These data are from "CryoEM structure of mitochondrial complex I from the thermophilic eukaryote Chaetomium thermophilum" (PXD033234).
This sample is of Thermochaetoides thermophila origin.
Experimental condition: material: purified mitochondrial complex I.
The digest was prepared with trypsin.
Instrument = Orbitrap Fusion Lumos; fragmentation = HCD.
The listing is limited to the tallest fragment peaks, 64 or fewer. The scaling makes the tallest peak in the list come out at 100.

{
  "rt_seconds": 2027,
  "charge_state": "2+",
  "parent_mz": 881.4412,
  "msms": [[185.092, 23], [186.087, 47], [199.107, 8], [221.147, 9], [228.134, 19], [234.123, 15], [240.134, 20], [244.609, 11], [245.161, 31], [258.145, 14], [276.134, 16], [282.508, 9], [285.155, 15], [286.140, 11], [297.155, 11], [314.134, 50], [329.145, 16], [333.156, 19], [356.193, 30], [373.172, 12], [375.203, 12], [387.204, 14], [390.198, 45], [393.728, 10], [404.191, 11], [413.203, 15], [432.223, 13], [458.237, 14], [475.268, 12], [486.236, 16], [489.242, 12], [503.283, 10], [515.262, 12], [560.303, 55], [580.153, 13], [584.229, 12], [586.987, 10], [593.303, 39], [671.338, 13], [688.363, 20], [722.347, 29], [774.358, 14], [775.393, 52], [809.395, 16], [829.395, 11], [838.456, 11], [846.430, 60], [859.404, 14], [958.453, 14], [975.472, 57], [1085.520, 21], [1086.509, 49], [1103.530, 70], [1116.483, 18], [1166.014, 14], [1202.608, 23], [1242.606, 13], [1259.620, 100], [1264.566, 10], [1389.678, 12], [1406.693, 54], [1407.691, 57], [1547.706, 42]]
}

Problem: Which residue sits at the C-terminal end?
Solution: Lysine [K].

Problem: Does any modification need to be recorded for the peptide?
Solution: No.

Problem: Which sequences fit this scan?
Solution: AVGQFGVQEASQGLNEK (confidence 99%)

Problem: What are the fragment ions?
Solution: y3 at 390.20 | y4 at 503.28 | y5 at 560.30 | y6 at 688.36 | y7 at 775.39 | y8 at 846.43 | y9 at 975.47 | y10 at 1103.53 | y11 at 1202.61 | y13 at 1406.69 | b3 at 228.13 | b4 at 356.19 | y2-18 at 258.15 | y3-17 at 373.17 | y6-17 at 671.34 | y9-17 at 958.45 | y10-18 at 1085.52 | y10-17 at 1086.51 | y12-17 at 1242.61 | y13-17 at 1389.68 | b5-17 at 486.24 | internal GQ at 186.09 | internal QF at 276.13 | internal VGQ at 285.16 | internal QEA at 329.15 | internal GQF at 333.16 | internal VGQF at 432.22 | y13 isotope at 1407.69

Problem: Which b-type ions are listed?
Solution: b3 and b4.

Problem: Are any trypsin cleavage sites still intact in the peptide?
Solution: No missed cleavages.

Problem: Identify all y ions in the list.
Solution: y3, y4, y5, y6, y7, y8, y9, y10, y11 and y13.